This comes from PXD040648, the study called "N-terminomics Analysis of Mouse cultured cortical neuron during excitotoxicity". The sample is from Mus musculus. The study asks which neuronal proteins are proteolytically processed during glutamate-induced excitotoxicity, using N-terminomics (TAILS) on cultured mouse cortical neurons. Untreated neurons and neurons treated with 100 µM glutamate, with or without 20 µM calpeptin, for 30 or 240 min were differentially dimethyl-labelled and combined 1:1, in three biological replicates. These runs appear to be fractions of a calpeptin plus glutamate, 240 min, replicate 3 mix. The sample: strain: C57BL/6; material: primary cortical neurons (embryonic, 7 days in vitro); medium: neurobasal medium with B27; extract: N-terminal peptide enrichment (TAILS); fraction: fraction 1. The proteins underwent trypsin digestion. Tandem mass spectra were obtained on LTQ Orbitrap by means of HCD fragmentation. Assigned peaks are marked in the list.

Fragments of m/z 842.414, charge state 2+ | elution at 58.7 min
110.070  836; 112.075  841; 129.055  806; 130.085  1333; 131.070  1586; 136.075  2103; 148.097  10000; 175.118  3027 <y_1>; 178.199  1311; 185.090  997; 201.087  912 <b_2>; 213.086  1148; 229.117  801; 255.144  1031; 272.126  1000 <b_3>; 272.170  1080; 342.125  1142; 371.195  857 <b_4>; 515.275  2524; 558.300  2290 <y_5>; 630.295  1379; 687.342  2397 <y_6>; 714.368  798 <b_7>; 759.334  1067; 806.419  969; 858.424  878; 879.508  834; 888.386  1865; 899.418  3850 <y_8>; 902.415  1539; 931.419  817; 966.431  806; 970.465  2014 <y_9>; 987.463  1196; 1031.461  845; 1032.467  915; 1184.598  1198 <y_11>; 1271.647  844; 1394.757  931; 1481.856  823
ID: EAAVETLAPDEPATNR 99%
PTMs: none | Chemical formula: C70H114N20O28 | Calculated monoisotopic mass: 1682.8111 Da | Cleavages seen: 9 of 15 | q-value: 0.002 | Protein: Tumor suppressor candidate gene 1 protein homolog (Tusc1, Q673H1) | Location: 118-133 | Stretches of unproven order: E1-A2, T6-L7, P9-D10, P12-N15